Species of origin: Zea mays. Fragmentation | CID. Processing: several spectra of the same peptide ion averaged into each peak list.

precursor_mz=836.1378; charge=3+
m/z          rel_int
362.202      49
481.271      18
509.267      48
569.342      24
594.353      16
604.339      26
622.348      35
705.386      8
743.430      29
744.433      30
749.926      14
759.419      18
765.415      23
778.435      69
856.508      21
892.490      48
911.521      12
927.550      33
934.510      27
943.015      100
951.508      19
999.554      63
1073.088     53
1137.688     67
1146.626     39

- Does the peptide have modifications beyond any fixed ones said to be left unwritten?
  Yes. Modification(s): oxidation on M12.

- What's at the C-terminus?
  Lysine, K.

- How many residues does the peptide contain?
  Number of residues: 22.

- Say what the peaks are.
  743.430 y6, 856.508 y7 +I, 927.550 y8 +A, 1137.688 y10 +PL, 569.342 y10++, 749.926 y13++ +TLM(+15.99), 778.435 y14++ +G, 892.490 y16++ +DL, 943.015 y17++ +T, 999.554 y18++ +L, 1073.088 y19++ +F, 1146.626 y20++ +F, 362.202 b3 +TIF, 509.267 b4 +F, 622.348 b5 +L, 951.508 b8 +TDL, 934.510 y17-NH3++, 604.339 b5-H2O, 705.386 b6-H2O, 481.271 a4, 594.353 a5

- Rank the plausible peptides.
  TIFFLTDLGTLM(+15.99)PLAIELTRPK
Reliability: 99%

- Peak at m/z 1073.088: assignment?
  Ion y19++ is the peak at m/z 1073.088: the last 19 residues (FLTDLGTLMPLAIELTRPK), charge 2+.

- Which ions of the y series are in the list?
  y6, y7, y8, y10, y13, y14, y16, y17, y18, y19 and y20.

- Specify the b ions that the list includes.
  b3, b4, b5 and b8.